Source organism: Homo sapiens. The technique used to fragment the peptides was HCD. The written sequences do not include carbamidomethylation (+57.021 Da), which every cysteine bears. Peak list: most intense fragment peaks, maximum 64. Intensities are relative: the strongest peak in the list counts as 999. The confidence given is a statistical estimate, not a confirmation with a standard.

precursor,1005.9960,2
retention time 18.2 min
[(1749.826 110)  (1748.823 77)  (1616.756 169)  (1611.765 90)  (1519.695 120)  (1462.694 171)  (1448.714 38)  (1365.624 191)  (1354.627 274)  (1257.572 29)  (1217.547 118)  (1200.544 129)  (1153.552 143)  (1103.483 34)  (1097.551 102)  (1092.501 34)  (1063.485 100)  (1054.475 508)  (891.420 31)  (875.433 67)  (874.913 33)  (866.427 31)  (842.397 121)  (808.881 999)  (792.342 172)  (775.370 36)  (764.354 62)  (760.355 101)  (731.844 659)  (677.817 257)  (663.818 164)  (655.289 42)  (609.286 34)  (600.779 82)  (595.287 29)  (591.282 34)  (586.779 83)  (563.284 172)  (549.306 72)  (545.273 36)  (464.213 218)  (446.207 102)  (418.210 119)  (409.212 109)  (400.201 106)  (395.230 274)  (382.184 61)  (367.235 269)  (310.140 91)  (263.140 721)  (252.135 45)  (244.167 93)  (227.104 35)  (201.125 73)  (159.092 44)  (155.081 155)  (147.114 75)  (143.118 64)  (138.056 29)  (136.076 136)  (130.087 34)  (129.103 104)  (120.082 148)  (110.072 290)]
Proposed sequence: [Gln->pyro-Glu]-QLGLPGPPDVPDHAAYHPF, probability 0.90
Modifications: cyclisation to pyroglutamate on the N-terminus
Calculated mass: 2009.9636 Da
Bond coverage: 10 of 18
Species: Homo sapiens
Residues the ladder does not order: Q1-L4, P8-D9, P11-D12, H13-A15, P18-F19
Ions assigned: 263.14 [y2], 400.20 [y3], 842.40 [y7], 1054.48 [y9], 1153.55 [y10], 1365.62 [y12], 1462.69 [y13], 731.84 [y13(2+)], 1519.70 [y14], 760.36 [y14(2+)], 1616.76 [y15], 808.88 [y15(2+)], 395.23 [b4], 549.31 [b6], 1448.71 [b15], 367.24 [a4], 155.08 [int PG], 252.14 [int PGP], 310.14 [int PPD], 409.21 [int PPDV], 464.21 [int PGPPD], 563.28 [int PGPPDV], 655.29 [int PDHAAY], 110.07 [imm(H)], 120.08 [imm(F)], 136.08 [imm(Y)]